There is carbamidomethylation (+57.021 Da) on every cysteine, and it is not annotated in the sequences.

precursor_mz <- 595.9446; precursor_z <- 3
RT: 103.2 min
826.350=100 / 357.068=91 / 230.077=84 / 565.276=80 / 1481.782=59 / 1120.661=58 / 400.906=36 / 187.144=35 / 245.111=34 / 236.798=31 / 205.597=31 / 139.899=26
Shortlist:
* DNILEDFLTCFENR, 60%
* other, 40%
Precursor neutral mass: 1784.812 Da
Peak labels:
826.350 → y6
230.077 → b2
565.276 → y4

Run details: The proteins were cleaved with trypsin. Fragmentation | HCD.